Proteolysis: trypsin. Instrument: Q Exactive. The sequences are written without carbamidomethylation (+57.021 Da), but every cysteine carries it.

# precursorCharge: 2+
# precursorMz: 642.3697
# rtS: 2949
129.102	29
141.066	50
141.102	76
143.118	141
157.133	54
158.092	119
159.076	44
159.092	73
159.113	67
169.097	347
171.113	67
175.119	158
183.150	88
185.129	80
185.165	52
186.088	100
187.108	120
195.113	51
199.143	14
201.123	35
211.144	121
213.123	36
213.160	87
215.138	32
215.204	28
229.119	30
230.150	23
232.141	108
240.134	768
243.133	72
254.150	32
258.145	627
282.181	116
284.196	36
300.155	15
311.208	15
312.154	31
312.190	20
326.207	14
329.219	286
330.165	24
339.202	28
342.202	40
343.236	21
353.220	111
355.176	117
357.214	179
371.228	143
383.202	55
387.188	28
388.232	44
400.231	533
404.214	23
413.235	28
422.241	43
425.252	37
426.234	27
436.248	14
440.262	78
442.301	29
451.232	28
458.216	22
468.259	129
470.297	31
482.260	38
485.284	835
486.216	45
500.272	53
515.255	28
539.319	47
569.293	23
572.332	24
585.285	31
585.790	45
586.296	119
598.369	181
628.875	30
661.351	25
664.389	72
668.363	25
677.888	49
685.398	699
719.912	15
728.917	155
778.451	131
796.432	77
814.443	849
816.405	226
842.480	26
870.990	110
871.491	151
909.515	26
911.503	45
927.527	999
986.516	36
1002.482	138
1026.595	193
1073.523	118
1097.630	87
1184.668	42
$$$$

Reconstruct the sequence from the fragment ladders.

The precursor at m/z 642.3697, charge 2+, has a neutral mass of 1282.725 Da.

y series | from C-terminus | start H2O + H+ (19.018):
y1 175.119: +156.101 = R
y2 232.141: +57.022 = G
y 388.232: +156.091 = maybe R, or G + V; order not shown
y 485.284: +97.052 = P
y 598.369: +113.085 = L/I
y 685.398: +87.029 = S
y 814.443: +129.045 = E
y 927.527: +113.084 = L/I
y 1026.595: +99.068 = V
y 1097.630: +71.035 = A
y 1184.668: +87.038 = S
MH+ minus the last y ion: 99.06 = V

Series: b; read from: N-terminus; start: a proton (1.007):
b2 187.108: +186.101 = maybe S + V; order not shown
b3 258.145: +71.037 = A
b4 357.214: +99.069 = V
b5 470.297: +113.083 = L/I

These steps get as far as VSAVLESLP[156.091 Da]GR, leaving the gaps open. Each L may be isoleucine.

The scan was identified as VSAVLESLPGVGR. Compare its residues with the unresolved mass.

156.091: GV, 156.090 by calculation
Whole peptide: calculated 1282.725 Da, measured 1282.725.

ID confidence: secure, 99%
Peak identities: 927.527 y(9); 814.443 y(8); 485.284 y(5); 240.134 b(3)-H2O; 685.398 y(7); 258.145 b(3); 169.097 b(2)-H2O; 329.219 a(4); 1026.595 y(10); 598.369 y(6); 357.214 b(4); 175.119 y(1); 371.228 int(SAVL); 143.118 int(AV-CO); 468.259 y(5)-NH3; 211.144 int(LP); 187.108 b(2); 158.092 y(1)-NH3; 232.141 y(2); 183.150 int(LP-CO); 1097.630 y(11); 213.160 int(VL); 796.432 y(8)-H2O; 243.133 int(LE); 159.113 a(2); 171.113 int(AV); 185.165 int(VL-CO); 141.066 int(SA-H2O); 388.232 y(4); 159.076 int(SA); 1184.668 y(12); 342.202 int(VLE); 284.196 int(AVL); 201.123 int(SL); 254.150 int(PGV); 215.138 int(LE-CO); 470.297 b(5); 312.154 int(LES-H2O); 442.301 a(5); 339.202 b(4)-H2O; 909.515 y(9)-H2O; 668.363 b(7)-H2O; 330.165 int(LES); 230.150 a(3)
Probably co-isolated: IAIDPLTGVDAAK [z=2] - 185.129 b(2); 404.214 y(4); 661.351 y(7); 871.491 y(9); 986.516 y(10)